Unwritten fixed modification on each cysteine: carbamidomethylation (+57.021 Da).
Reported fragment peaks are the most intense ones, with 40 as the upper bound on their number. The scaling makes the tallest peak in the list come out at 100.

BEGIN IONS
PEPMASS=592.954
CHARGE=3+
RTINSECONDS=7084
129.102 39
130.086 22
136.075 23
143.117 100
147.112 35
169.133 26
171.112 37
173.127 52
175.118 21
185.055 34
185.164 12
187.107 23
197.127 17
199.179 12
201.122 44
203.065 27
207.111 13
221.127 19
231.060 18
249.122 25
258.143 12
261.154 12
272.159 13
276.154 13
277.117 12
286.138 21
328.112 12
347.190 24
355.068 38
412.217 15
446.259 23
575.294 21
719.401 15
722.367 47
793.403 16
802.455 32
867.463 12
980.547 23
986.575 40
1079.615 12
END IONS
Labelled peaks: [(147.112, "y1"), (276.154, "y2"), (347.190, "y3"), (446.259, "y4"), (575.294, "y5"), (722.367, "y6"), (793.403, "y7"), (231.060, "b2"), (328.112, "b3"), (129.102, "y1-H2O"), (130.086, "y1-NH3"), (258.143, "y2-H2O"), (203.065, "a2"), (412.217, "PVTN internal")]
Proposed peptides: {"DDPVTNLNNAFEVAEK with an M+1 precursor": 0.90}
Chemical formula: C76H118N20O29; Calculated monoisotopic mass: 1774.8374 Da; Cleavages seen: 9 of 15; Neutral mass: 1775.840 Da (M+1 peak); Residues whose order the peaks leave open: V4-N9

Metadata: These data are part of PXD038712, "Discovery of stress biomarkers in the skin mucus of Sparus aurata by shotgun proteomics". The sample comes from Sparus aurata. The sample: material: skin mucus; treatment: hypoxia. The protease used was trypsin. Acquired on Q Exactive.